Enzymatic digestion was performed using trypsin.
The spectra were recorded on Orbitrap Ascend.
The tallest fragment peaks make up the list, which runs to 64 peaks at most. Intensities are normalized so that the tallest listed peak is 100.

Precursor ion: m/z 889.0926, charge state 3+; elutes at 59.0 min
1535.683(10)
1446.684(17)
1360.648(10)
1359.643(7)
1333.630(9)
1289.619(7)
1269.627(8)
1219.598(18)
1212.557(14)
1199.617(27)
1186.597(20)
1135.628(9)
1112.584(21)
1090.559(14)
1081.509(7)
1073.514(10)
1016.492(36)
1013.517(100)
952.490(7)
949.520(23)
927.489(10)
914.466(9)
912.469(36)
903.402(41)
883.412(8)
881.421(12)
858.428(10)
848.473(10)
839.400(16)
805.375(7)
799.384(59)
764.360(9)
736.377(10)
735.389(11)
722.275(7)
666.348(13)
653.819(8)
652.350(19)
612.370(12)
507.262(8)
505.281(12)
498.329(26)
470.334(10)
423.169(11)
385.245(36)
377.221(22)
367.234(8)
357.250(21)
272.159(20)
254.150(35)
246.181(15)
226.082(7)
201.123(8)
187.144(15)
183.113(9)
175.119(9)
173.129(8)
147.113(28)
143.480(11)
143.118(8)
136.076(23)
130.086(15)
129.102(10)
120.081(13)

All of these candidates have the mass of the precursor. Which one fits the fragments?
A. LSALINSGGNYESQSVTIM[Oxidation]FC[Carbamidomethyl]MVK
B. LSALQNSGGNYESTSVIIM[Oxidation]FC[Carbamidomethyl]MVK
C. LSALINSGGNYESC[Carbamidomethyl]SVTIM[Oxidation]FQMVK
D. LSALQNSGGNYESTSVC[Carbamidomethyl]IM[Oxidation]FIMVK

Option C.

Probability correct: 99%
Labelled peaks: immonium F (120.081) | y1-H2O (129.102) | y1-NH3 (130.086) | immonium Y (136.076) | y1 (147.113) | a2 (173.129) | b2-H2O (183.113) | b2 (201.123) | y2 (246.181) | b3-H2O (254.150) | b3 (272.159) | a4 (357.250) | b4-H2O (367.234) | y3 (377.221) | b4 (385.245) | internal M[Oxidation]FQ (423.169) | a5 (470.334) | b5 (498.329) | y4 (505.281) | y8^2 (507.262) | b6 (612.370) | y5 (652.350) | y6-CH4SO (735.389) | y6 (799.384) | y7-CH4SO (848.473) | parent-NH3^3 (883.412) | y7 (912.469) | b10 (927.489) | y8-CH4SO (949.520) | y8 (1013.517) | b11 (1090.559) | y9 (1112.584) | y10 (1199.617) | b12 (1219.598) | y11 (1359.643) | y11 isotope (1360.648) | y12 (1446.684) | b15-H2O (1535.683)